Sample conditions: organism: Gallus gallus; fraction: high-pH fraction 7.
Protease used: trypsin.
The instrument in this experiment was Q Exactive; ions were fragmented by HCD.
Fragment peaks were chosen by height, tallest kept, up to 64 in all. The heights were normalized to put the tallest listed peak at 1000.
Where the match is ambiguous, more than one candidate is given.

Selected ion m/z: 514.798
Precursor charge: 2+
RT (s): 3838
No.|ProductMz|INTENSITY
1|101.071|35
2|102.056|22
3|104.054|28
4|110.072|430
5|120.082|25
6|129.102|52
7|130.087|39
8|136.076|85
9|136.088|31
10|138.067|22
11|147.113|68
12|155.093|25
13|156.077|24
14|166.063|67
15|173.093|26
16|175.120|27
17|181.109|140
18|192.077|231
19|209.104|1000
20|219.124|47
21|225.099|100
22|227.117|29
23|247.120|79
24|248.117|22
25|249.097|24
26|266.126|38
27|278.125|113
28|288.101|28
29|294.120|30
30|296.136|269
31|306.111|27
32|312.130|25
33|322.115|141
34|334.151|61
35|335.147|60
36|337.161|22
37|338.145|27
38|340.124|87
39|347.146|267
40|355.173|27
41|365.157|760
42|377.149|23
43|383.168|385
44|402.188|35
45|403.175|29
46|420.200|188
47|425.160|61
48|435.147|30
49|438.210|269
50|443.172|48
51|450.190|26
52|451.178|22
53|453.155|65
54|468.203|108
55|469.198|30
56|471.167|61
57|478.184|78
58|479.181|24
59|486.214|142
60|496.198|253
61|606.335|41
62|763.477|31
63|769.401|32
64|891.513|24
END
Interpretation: HQIVQYLK
How sure: fairly high, 85%
Could also be: HQLVQYLK (very low, 5%)
Modified residues: none
Chemical formula: C48H77N13O12
Theoretical neutral mass: 1027.5815 Da
Bonds covered: 4 of 7
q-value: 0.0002
Assignments for the leading candidate: immonium Q 101.071, immonium H 110.072, y1-18 129.102, y1-17 130.087, immonium Y 136.076, y1 147.113, b2-18 248.117, b2-17 249.097, b2 266.126, b5 606.335, y6 763.477, b6 769.401